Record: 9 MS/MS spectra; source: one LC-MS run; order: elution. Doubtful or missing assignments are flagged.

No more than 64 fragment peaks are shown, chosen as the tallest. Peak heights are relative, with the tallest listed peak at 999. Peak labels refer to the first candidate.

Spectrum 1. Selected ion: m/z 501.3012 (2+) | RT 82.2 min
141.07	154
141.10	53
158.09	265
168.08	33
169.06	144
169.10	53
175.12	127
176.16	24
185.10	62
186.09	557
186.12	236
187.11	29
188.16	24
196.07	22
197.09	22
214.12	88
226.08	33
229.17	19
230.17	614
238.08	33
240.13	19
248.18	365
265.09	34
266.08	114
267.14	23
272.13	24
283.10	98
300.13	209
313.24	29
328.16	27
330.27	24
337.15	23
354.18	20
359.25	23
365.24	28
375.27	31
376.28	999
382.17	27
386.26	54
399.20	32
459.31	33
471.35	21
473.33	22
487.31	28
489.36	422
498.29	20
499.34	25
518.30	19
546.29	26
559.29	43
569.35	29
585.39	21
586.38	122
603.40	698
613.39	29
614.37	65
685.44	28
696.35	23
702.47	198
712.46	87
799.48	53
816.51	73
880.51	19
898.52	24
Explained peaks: 158.09 a2 | 168.08 b2-H2O | 169.06 b2-NH3 | 186.09 b2 | 186.12 int(NV-CO) | 214.12 int(NV) | 230.17 tag ion | 272.13 a3 | 283.10 b3-NH3 | 300.13 b3 | 328.16 int(NVN) | 359.25 y1-NH3 | 376.28 y1 | 382.17 b4-NH3 | 399.20 b4 | 471.35 y2-H2O | 489.36 y2 | 585.39 y3-H2O | 586.38 y3-NH3 | 603.40 y3 | 685.44 y4-NH3 | 702.47 y4 | 799.48 y5-NH3 | 816.51 y5
Rank 1: NANVNLK[TMT6plex]
Certainty: very high
Elemental formula: C40[13C]4H77N12[15N]O13; Error: +1.0 ppm; Neutral mass: 1000.588 Da

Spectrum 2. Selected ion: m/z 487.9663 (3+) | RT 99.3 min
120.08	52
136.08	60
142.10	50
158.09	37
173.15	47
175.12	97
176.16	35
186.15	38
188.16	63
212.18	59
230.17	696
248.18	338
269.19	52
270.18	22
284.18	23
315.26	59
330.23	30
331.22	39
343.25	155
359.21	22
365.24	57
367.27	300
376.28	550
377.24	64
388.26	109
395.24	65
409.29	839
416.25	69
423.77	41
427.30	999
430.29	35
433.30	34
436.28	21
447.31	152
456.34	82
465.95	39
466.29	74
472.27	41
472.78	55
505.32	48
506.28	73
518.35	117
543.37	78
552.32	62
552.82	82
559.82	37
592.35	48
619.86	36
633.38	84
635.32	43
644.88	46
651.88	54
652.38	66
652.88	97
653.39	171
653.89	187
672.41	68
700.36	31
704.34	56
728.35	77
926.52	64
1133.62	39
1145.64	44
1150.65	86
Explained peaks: 230.17 tag ion | 315.26 a1 | 343.25 b1 | 376.28 y1 | 395.24 y5^2+ | 430.29 y2-NH3 | 447.31 y2 | 456.34 b2 | 472.27 b6^2+ | 472.78 b6^2+ isotope | 518.35 y3 | 543.37 b3 | 559.82 y8^2+ | 633.38 y4 | 672.41 b4 | 926.52 b6-NH3
Rank 1: [TMT6plex]-LLSERDAAK[TMT6plex] with an M+1 precursor
Certainty: very high
Elemental formula: C58[13C]8H115N15[15N]2O19; Neutral mass: 1460.877 Da (M+1 peak)

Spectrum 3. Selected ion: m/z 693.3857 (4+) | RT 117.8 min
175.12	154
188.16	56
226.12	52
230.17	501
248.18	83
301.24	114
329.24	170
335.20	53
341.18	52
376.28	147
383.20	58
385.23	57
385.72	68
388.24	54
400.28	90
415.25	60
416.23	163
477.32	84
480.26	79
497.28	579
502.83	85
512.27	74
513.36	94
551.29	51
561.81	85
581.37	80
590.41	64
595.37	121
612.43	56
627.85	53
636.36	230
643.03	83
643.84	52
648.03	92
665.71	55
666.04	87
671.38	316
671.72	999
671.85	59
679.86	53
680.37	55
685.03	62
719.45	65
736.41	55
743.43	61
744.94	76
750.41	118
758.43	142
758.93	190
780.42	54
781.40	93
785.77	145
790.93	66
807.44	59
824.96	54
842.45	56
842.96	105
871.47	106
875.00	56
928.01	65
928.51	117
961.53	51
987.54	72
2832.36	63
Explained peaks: 230.17 tag ion | 335.20 b4^2+ | 376.28 y1 | 383.20 int(Q[Deamidated]PR) | 388.24 a2 | 416.23 b2 | 477.32 y2 | 480.26 int(PREP) | 512.27 b7^2+ | 561.81 b8^2+ | 590.41 y3 | 627.85 y9-NH3^2+ | 636.36 y9^2+ | 719.45 y4 | 743.43 y11^2+ | 750.41 b11^2+ | 780.42 b5-H2O | 781.40 b5-NH3 | 785.77 y18^3+ | 824.96 y12^2+
Rank 1: [TMT6plex]-GQ[Deamidated]PREPQVYTLPPSRDELTK[TMT6plex]
Certainty: high
Elemental formula: C117[13C]8H202N30[15N]2O38; Error: +2.5 ppm; Neutral mass: 2769.514 Da

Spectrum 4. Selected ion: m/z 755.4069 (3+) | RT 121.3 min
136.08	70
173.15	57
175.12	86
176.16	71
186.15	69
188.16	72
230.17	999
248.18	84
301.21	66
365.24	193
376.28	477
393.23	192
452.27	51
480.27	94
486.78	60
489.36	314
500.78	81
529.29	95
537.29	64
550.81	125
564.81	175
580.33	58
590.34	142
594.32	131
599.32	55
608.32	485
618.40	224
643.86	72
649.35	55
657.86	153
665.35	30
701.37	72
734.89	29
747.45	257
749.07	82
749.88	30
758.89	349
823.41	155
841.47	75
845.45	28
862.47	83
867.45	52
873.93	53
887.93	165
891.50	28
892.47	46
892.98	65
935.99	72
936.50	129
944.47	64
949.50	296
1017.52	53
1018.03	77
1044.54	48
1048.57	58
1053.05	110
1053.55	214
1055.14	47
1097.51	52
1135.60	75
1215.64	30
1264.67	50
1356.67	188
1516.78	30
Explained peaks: 230.17 tag ion | 376.28 y1 | 489.36 y2 | 564.81 b8^2+ | 618.40 y3 | 747.45 y4 | 749.07 prec-H2O^3+ | 749.88 b11-H2O^2+ | 758.89 b11^2+ | 823.41 b12^2+ | 887.93 b13^2+ | 944.47 b14^2+ | 1135.60 y7 | 1516.78 b11
Rank 1: [TMT6plex]-ESADRQVLMQEEEIK[TMT6plex] with an M+1 precursor
Certainty: low
Neutral mass: 2263.199 Da (M+1 peak)

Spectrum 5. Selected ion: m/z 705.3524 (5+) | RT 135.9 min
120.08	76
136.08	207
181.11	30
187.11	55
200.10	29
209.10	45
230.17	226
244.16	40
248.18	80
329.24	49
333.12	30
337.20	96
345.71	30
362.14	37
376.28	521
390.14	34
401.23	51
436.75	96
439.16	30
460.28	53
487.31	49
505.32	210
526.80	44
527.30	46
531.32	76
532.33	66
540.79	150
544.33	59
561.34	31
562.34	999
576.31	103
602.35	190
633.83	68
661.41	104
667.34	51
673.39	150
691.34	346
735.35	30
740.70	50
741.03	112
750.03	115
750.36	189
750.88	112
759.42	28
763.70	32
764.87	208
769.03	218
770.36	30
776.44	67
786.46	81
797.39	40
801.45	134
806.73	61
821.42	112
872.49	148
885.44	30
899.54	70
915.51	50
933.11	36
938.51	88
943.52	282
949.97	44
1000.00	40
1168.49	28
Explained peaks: 120.08 immonium F | 136.08 immonium Y | 181.11 int(AH-CO) | 200.10 int(AQ) | 209.10 int(AH) | 230.17 tag ion | 244.16 y2-H2O^2+ | 329.24 b1 | 376.28 y1 | 439.16 int(HADD) | 460.28 b2 | 487.31 y2-H2O | 505.32 y2 | 531.32 b3 | 540.79 b9^2+ | 544.33 y3-H2O | 562.34 y3 | 576.31 b10^2+ | 602.35 b4 | 633.83 b11^2+ | 661.41 y4 | 673.39 b5 | 691.34 b12^2+ | 764.87 b13^2+ | 776.44 y5 | 801.45 b6 | 821.42 b14^2+ | 872.49 b7 | 885.44 b15^2+ | 943.52 b8 | 949.97 b16^2+
Rank 1: [TMT6plex]-VMAAAQAAHADDFIQEM[Oxidation]EHGIYTDVGEK[TMT6plex] with an M+1 precursor
Certainty: high
Elemental formula: C147[13C]8H239N37[15N]2O50S2; Neutral mass: 3521.726 Da (M+1 peak)

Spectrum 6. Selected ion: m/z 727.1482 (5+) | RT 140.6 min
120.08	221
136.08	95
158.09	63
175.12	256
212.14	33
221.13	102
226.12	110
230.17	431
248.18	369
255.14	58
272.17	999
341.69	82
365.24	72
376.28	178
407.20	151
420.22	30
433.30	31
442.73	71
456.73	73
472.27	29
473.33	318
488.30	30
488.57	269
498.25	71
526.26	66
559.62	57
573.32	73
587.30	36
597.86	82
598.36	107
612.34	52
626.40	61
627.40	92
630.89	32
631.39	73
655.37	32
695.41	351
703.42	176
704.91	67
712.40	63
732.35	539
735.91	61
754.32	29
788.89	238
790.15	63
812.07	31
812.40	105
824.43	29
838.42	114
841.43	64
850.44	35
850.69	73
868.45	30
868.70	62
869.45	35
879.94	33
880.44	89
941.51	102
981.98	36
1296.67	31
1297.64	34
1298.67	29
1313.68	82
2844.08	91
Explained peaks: 120.08 immonium F | 136.08 immonium Y | 158.09 y1-NH3 | 175.12 y1 | 230.17 tag ion | 255.14 y2-NH3 | 272.17 y2 | 472.27 b3 | 488.57 b11^3+ | 526.26 b12^3+ | 573.32 b4 | 732.35 b11^2+ | 788.89 b12^2+ | 838.42 b13^2+ | 879.94 b14-H2O^2+ | 880.44 b14-NH3^2+
Rank 1: [TMT6plex]-GANTHYFRDGDLVTFSGIEGM[Oxidation]VELNDC[Carbamidomethyl]DPR with an M+1 precursor
Certainty: low
Neutral mass: 3630.705 Da (M+1 peak)

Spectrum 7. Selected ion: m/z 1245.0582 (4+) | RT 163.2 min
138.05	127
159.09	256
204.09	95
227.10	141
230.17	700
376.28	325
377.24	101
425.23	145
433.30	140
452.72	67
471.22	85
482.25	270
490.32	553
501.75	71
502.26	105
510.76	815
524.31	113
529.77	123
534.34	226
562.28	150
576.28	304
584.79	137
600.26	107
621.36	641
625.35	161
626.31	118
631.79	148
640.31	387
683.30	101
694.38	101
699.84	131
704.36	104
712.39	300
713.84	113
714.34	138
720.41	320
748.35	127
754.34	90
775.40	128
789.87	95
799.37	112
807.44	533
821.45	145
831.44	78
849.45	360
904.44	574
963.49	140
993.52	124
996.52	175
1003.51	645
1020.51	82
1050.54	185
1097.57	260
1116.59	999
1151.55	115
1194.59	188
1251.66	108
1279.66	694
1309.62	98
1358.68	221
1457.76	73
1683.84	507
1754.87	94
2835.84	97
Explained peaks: 159.09 immonium W | 230.17 tag ion | 376.28 y1 | 377.24 b1 | 425.23 b5^2+ | 482.25 b6^2+ | 490.32 y2 | 501.75 b7-H2O^2+ | 502.26 b7-H2O^2+ isotope | 510.76 b7^2+ | 524.31 b2 | 576.28 b8^2+ | 621.36 y3 | 625.35 b3 | 631.79 b9-NH3^2+ | 640.31 b9^2+ | 694.38 b4-H2O | 712.39 b4 | 713.84 b10^2+ | 714.34 b10^2+ isotope | 748.35 b11-H2O^2+ | 799.37 b12-NH3^2+ | 807.44 y4 | 821.45 a5 | 831.44 b5-H2O | 849.45 b5 | 963.49 b6 | 993.52 y5 | 1020.51 b7 | 1050.54 y6 | 1151.55 b8 | 1194.59 y8 | 1309.62 y9
Rank 1: [TMT6plex]-FFTSHNGMQFSTWDNDNDK[TMT6plex]FEGNC[Carbamidomethyl]AEQDGSGWWMNK[TMT6plex] with an M+2 precursor
Certainty: very low
Other candidates: [TMT6plex]-FFTSHNGMQFSTWDNDN[Deamidated]DK[TMT6plex]FEGNC[Carbamidomethyl]AEQDGSGWWMNK[TMT6plex] with an M+1 precursor, very low; [TMT6plex]-FFTSHNGMQFSTWDN[Deamidated]DNDK[TMT6plex]FEGNC[Carbamidomethyl]AEQDGSGWWMNK[TMT6plex] with an M+1 precursor, very low; [TMT6plex]-FFTSHNGMQFSTWDNDNDK[TMT6plex]FEGN[Deamidated]C[Carbamidomethyl]AEQDGSGWWMNK[TMT6plex] with an M+1 precursor, very low
The extra dalton could be deamidation or an isotope peak.
Neutral mass: 4976.204 Da (M+2 peak)

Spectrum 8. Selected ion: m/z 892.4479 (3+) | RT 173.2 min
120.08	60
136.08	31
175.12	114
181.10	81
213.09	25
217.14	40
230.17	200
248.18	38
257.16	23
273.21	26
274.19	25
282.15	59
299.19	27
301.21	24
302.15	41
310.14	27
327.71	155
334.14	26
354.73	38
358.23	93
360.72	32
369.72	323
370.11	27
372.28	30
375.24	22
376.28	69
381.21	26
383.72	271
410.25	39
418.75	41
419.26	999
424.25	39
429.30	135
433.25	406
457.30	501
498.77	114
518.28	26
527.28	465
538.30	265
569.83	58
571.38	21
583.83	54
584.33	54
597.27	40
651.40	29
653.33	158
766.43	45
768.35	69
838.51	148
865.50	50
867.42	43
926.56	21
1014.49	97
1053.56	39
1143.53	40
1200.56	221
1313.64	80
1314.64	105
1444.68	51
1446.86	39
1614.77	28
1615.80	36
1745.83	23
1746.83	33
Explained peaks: 120.08 immonium F | 136.08 immonium Y | 175.12 y1 | 230.17 tag ion | 257.16 y2-NH3 | 273.21 a1 | 274.19 y2 | 301.21 b1 | 302.15 int(MGL) | 334.14 int(GEF) | 358.23 b2 | 375.24 y3 | 429.30 a3 | 457.30 b3 | 538.30 y4 | 653.33 y5 | 766.43 b6-CH4SO | 768.35 y6 | 865.50 b7-CH4SO | 867.42 y7 | 1014.49 y8 | 1053.56 b9-CH4SO | 1143.53 y9 | 1200.56 y10 | 1313.64 y11 | 1314.64 y11 isotope | 1444.68 y12 | 1614.77 y14 | 1745.83 y15 | 1746.83 y15 isotope
Rank 1: [TMT6plex]-AGVPM[Oxidation]EVMGLMLGEFVDDYTVR with an M+1 precursor
Certainty: moderate
Other candidates: [TMT6plex]-AGVPMEVM[Oxidation]GLMLGEFVDDYTVR with an M+1 precursor, very low
The peaks do not settle the modification site.
Neutral mass: 2674.322 Da (M+1 peak)

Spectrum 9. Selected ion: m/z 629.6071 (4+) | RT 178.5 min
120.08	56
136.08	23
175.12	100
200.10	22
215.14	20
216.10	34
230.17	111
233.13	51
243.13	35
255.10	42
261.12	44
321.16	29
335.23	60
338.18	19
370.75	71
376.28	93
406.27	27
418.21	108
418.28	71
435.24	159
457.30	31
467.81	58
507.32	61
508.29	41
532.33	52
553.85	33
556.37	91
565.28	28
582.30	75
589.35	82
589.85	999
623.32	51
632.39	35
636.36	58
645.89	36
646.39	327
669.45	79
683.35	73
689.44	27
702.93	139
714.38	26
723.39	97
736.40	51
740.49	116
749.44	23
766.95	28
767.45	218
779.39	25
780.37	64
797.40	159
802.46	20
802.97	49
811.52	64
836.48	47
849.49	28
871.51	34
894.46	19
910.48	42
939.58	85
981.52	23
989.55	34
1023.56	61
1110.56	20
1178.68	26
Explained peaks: 120.08 immonium F | 136.08 immonium Y | 175.12 y1 | 215.14 int(IE-CO) | 216.10 int(NT) | 230.17 tag ion | 233.13 int(PY-CO) | 243.13 int(IE) | 261.12 int(PY) | 321.16 y2-NH3 | 338.18 y2 | 418.21 y3-NH3 | 418.28 b3^2+ | 435.24 y3 | 467.81 b4^2+ | 532.33 b5^2+ | 565.28 y4-NH3 | 582.30 y4 | 589.85 b6^2+ | 646.39 b7^2+ | 683.35 y5 | 702.93 b8^2+ | 767.45 b9^2+ | 779.39 y6-H2O | 780.37 y6-NH3 | 797.40 y6 | 802.97 b10^2+ | 910.48 y7 | 981.52 y8 | 1110.56 y9 | 1178.68 b6
Rank 1: [TMT6plex]-FTK[TMT6plex]VEDIIEAINTFPYR with an M+1 precursor
Certainty: very high
Elemental formula: C112[13C]8H186N24[15N]2O32; Neutral mass: 2514.399 Da (M+1 peak)

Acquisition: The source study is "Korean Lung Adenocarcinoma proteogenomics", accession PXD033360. The sample analysed here came from Homo sapiens. The sample: material: lung tissue; clinical group: never-smoker lung adenocarcinoma without EGFR or ALK alteration; extract: tryptic peptides, high-pH reversed-phase fraction, global proteome; fraction: 4. Proteins were subjected to digestion with trypsin. MS/MS on Q Exactive, fragmentation by HCD.